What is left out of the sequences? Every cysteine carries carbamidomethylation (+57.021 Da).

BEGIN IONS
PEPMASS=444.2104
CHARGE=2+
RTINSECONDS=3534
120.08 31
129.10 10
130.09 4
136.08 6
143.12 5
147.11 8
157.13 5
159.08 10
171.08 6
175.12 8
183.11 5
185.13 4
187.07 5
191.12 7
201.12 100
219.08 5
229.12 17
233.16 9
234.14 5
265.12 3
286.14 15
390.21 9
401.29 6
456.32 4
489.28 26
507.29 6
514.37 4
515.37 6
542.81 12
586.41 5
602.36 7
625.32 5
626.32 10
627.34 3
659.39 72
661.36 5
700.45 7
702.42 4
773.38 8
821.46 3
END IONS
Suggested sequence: DIFYDSK (prob. 60%) / DLDYFSK (prob. 25%)
The fragments do not clearly separate these candidates.
Assigned peaks (best match): 120.08 [Imm-F]; 129.10 [y1-H2O]; 130.09 [y1-NH3]; 136.08 [Imm-Y]; 147.11 [y1]; 201.12 [a2]; 229.12 [b2]; 234.14 [y2]
Probably co-isolated: DLGLVNTR (2+), giving 175.12 [y1]; 286.14 [b3]; 390.21 [y3]; 489.28 [y4]; 602.36 [y5]

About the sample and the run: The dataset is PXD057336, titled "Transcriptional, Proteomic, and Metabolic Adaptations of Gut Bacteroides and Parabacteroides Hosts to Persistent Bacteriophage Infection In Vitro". The sample was digested using trypsin. Instrument: Orbitrap Exploris 480; fragmentation: HCD.